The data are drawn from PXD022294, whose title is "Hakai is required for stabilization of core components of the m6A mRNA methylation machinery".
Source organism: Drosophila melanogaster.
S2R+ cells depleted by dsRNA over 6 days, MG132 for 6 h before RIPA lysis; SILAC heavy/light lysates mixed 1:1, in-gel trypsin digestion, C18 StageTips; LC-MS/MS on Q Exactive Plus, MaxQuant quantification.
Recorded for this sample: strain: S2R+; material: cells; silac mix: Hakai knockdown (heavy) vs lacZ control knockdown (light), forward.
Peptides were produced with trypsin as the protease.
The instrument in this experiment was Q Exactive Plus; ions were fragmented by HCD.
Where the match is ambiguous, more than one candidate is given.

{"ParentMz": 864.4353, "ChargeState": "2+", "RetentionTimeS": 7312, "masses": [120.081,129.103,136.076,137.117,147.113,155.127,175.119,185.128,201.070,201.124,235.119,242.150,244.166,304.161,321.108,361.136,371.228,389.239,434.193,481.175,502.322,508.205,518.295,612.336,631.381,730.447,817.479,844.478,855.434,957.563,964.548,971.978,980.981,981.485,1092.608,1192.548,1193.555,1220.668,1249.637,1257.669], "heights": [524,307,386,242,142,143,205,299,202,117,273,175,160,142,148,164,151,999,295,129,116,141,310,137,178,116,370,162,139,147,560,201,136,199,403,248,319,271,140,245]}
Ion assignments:
175.12	y1
304.16	y2
518.30	y4
631.38	y5
730.45	y6
817.48	y7
964.55	y8
1092.61	y9
1220.67	y10
361.14	b4
508.21	b5
1193.56	b11-17
855.43	p-18^2
120.08	imm F
Interpretation: SGTDFQQFSVITIER [high, 99%]
PTMs: none; Elemental formula: C76H118N20O26; Monoisotopic mass: 1726.8526 Da; Share of listed intensity explained: 39%; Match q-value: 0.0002; Source protein: Uncharacterized protein, isoform C (Dmel\CG11883, A8DY95); Location: 435-449